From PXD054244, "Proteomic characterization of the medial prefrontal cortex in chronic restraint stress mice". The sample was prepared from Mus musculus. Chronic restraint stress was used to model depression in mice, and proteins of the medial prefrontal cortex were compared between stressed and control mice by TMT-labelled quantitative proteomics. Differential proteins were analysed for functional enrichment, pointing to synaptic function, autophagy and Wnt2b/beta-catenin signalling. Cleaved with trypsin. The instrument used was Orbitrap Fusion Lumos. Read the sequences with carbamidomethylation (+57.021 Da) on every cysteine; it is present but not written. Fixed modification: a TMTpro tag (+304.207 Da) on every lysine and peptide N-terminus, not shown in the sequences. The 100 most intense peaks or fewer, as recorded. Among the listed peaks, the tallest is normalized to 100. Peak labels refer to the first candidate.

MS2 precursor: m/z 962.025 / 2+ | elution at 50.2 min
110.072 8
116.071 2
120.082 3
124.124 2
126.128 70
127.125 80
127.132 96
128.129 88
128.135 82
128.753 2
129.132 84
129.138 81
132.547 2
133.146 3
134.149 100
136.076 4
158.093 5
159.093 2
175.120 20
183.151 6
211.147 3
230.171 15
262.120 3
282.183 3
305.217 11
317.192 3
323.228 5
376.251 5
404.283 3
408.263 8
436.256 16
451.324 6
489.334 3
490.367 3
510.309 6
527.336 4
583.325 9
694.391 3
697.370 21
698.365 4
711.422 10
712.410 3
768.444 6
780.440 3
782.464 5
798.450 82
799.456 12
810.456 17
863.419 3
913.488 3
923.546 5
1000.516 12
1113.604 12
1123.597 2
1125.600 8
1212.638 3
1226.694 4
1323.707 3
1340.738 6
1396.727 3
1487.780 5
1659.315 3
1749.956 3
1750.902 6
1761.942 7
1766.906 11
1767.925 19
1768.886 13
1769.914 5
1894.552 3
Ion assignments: y_1 +R at 175.120 | y_3 +AA at 317.192 | y_5 +PI at 527.336 | y_7 +PS at 711.422 | y_8 +S at 798.450 | y_9 +D at 913.488 | y_10 +S at 1000.516 | y_11 +I at 1113.604 | y_12 +I at 1226.694 | y_13 +N at 1340.738 | y_14 +F at 1487.780 | b_1 +M at 436.256 | b_2 +F at 583.325 | b_3 +N at 697.370 | b_4 +I at 810.456 | b_5 +I at 923.546 | b_7 +SD at 1125.600 | b_8 +S at 1212.638 | b_10 +PS at 1396.727 | y_1-NH3 at 158.093 | y_5-NH3 at 510.309 | y_7-NH3 at 694.391 | y_8-H2O at 780.440 | y_13-NH3 at 1323.707 | a_1 at 408.263 | a_4 at 782.464 | internal-PI-CO at 183.151 | internal-PI at 211.147 | internal-FN at 262.120 | internal-PIA at 282.183 | Imm-F at 120.082 | cleaved tag at 305.217 | reporter at 126.128 | reporter at 127.125 | reporter at 127.132 | reporter at 128.129 | reporter at 128.135 | reporter at 129.132 | reporter at 129.138 | reporter at 133.146 | reporter at 134.149 | y_8 isotope at 799.456
Putative peptide: MFNIISDSPSPIAAR [0.99]
PTMs: only the fixed ones | Chemical formula: C79[13C]7H140N20[15N]2O25S | Share of listed intensity explained: 87% | Bond coverage: 11 of 14 | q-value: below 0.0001 | From protein: Ras GTPase-activating protein 1 (Rasa1, E9PYG6) | Location: 905-919 | Species: Mus musculus | Residues the ladder does not order: P9-S10, P11-I12